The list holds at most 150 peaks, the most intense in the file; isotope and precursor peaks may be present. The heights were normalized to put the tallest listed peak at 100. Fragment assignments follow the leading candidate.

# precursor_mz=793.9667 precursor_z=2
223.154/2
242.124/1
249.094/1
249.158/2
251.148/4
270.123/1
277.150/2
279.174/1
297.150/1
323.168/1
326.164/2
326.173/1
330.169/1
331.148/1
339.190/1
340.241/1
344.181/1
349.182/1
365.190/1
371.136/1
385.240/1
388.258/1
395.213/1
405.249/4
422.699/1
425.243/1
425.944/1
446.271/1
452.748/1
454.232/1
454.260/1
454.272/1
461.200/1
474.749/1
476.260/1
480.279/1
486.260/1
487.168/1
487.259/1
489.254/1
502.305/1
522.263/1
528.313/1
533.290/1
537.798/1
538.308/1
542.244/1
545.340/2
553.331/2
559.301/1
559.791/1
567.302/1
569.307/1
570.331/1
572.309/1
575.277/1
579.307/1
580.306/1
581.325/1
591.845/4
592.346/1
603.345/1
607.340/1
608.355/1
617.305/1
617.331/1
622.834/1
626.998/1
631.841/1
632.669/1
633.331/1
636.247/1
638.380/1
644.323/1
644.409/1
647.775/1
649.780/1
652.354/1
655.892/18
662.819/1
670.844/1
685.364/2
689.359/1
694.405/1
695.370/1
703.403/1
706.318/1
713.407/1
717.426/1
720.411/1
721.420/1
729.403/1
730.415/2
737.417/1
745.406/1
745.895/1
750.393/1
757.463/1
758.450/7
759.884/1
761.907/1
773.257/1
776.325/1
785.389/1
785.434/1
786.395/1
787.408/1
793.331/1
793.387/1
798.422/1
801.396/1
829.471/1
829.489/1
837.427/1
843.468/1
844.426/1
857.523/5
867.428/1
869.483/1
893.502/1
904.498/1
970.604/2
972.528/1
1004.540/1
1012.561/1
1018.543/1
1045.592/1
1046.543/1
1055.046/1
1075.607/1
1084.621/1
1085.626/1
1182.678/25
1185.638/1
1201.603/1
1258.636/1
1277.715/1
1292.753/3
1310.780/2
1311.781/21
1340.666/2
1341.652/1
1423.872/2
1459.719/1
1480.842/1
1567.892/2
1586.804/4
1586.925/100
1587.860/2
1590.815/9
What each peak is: 446.271 [y4], 545.340 [y5 +V], 644.409 [y6 +V], 758.450 [y7 +N], 857.523 [y8 +V], 970.604 [y9 +L], 1182.678 [y11 +PD], 591.845 [y11^2+], 1310.780 [y12 +K], 655.892 [y12^2+], 1423.872 [y13 +I], 277.150 [b2 +YI], 405.249 [b3 +K], 502.305 [b4 +P], 617.331 [b5 +D], 730.415 [b6 +L], 829.471 [b7 +V], 528.313 [y5-NH3], 1292.753 [y12-H2O], 249.158 [a2], 1586.925 [parent], 326.173 [int(PDL)], 592.346 [y11^2+ isotope]
Peptide call: YIKPDLVNVVTLGR (confidence 99%)
PTMs: none
Precursor mass error: -0.2 ppm
Intensity explained: 62%
Backbone bonds with an ion: 10 of 13
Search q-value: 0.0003
Species: Caulobacter vibrioides
Measured neutral mass: 1585.919 Da
Stretches of unproven order: T11-R14

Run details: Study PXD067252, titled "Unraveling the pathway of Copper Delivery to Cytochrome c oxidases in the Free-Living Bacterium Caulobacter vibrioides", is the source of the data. The sample comes from Caulobacter vibrioides NA1000. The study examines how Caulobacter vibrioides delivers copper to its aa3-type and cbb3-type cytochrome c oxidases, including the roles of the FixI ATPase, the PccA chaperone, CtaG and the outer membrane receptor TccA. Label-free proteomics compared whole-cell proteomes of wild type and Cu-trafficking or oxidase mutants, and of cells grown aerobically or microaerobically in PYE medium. Experimental condition: strain: NA1000; material: whole cells. The sample was digested using trypsin. The experiment used timsTOF Pro as its mass spectrometer.